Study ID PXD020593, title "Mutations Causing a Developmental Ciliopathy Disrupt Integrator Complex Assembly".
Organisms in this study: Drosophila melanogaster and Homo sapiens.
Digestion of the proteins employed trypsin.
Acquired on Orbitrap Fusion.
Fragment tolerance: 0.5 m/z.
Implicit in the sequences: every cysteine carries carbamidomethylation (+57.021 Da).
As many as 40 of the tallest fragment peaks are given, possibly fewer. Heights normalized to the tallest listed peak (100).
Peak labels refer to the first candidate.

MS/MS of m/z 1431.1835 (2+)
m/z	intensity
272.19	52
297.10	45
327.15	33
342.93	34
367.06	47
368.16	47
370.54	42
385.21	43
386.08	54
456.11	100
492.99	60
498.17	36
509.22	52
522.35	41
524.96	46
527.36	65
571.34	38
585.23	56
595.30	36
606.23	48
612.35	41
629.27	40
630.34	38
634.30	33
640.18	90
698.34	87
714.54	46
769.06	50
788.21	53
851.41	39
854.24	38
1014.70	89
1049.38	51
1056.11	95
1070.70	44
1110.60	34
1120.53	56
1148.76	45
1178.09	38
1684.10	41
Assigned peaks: {"272.19": "y2", "367.06": "b4-H2O or y3-H2O", "385.21": "y3 or b4", "456.11": "b5", "629.27": "y5", "640.18": "b7", "1049.38": "y9", "1120.53": "y10"}
What it could be:
1. AAIEALAEPTDEQLAAM[Oxidation]ADFGTDELPR: 90%
Mods: oxidation on M17; Error: +3.1 ppm; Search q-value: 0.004; Protein: Protein asunder (Asun, Q9VEX5); Protein's organism: Drosophila melanogaster